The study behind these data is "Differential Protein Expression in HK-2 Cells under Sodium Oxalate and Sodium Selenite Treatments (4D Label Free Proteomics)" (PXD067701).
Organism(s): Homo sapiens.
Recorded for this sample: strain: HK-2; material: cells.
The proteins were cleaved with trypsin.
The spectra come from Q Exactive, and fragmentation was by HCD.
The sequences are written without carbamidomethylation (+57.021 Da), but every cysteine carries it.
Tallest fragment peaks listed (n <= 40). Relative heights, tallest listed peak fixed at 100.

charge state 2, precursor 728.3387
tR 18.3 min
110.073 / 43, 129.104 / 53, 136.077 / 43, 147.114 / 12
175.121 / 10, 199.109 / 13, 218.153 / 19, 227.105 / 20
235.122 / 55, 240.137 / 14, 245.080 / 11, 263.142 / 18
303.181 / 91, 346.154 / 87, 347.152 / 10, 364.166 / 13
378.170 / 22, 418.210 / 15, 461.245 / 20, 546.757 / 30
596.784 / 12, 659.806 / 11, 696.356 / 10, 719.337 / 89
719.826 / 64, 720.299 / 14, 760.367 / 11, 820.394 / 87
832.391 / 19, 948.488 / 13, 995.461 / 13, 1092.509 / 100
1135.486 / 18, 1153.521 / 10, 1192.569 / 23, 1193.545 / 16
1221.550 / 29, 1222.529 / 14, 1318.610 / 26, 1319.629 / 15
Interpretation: HPEPYGLEDDQR 0.99
Elemental formula: C62H90N18O23; Mass error: +13.9 ppm; Explained intensity: 67%; Bond coverage: 8 of 11; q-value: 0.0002; Source protein: Catenin delta-1 (CTNND1, O60716); Location: 276-287; Neutral mass: 1454.663 Da; Termini: one end was not made by the enzyme; Stretches of unproven order: G6-D9
Matched peaks:
110.073 / 43 = immonium H, 129.104 / 53 = ?, 136.077 / 43 = immonium Y, 147.114 / 12 = ?
175.121 / 10 = y1, 199.109 / 13 = int(PE-CO), 218.153 / 19 = ?, 227.105 / 20 = int(PE)
235.122 / 55 = b2, 240.137 / 14 = ?, 245.080 / 11 = int(ED), 263.142 / 18 = ?
303.181 / 91 = y2, 346.154 / 87 = b3-H2O, 347.152 / 10 = ?, 364.166 / 13 = b3
378.170 / 22 = ?, 418.210 / 15 = y3, 461.245 / 20 = ?, 546.757 / 30 = y9++
596.784 / 12 = ?, 659.806 / 11 = y11++, 696.356 / 10 = ?, 719.337 / 89 = parent-H2O++
719.826 / 64 = parent-NH3++, 720.299 / 14 = ?, 760.367 / 11 = ?, 820.394 / 87 = ?
832.391 / 19 = y7, 948.488 / 13 = ?, 995.461 / 13 = y8, 1092.509 / 100 = y9
1135.486 / 18 = b10-H2O, 1153.521 / 10 = ?, 1192.569 / 23 = ?, 1193.545 / 16 = ?
1221.550 / 29 = y10, 1222.529 / 14 = ?, 1318.610 / 26 = y11, 1319.629 / 15 = ?